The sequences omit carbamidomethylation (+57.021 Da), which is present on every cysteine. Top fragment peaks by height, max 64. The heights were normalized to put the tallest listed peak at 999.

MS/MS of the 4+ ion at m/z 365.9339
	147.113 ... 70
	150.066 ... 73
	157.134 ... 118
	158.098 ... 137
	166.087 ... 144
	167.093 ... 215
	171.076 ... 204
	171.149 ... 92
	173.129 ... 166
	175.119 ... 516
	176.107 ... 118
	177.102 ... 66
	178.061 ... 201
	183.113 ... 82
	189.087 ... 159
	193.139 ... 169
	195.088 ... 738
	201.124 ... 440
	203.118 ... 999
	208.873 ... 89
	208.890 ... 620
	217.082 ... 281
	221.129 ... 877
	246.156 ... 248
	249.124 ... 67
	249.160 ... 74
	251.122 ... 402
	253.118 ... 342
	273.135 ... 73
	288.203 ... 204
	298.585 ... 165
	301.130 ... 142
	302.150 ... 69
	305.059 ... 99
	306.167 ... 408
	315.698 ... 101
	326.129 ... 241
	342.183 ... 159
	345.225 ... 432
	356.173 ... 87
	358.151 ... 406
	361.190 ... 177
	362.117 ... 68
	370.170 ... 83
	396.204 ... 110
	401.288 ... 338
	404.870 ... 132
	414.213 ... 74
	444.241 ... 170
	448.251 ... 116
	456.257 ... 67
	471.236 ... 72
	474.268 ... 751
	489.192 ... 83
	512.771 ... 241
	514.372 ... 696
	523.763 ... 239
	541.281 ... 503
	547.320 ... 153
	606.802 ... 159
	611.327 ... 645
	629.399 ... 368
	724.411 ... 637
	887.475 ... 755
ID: TFMGHYLHEVAR
P(correct): 0.99
Modified residues: none
Molecular formula: C66H97N19O17S
Monoisotopic mass: 1459.7031 Da
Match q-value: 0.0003
Protein match: Albumin (Alb, P07724)
Location: 157-168
Organism: Mus musculus
Fragment ions: 167.09 GH-CO internal, 175.12 y1, 195.09 GH internal, 221.13 a2, 246.16 y2, 249.12 b2, 273.14 HY-CO internal, 301.13 HY internal, 306.17 y5++, 326.13 MGH internal, 342.18 y8+++, 345.23 y3, 358.15 GHY internal, 361.19 y9+++, 404.87 y10+++, 414.21 HYL internal, 444.24 y7++, 456.26 y4-H2O, 471.24 GHYL internal, 474.27 y4, 489.19 MGHY internal, 512.77 y8++, 541.28 y9++, 606.80 y10++, 611.33 y5, 724.41 y6, 887.48 y7

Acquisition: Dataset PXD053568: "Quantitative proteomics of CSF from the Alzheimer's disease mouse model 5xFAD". The biological material was derived from Mus musculus. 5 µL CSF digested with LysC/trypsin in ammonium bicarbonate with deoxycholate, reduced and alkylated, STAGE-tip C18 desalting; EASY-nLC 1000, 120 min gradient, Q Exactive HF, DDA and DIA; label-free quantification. Conditions of this sample: material: cerebrospinal fluid. Peptides were generated by digestion with trypsin. The instrument was Q Exactive HF, and the fragmentation method was HCD.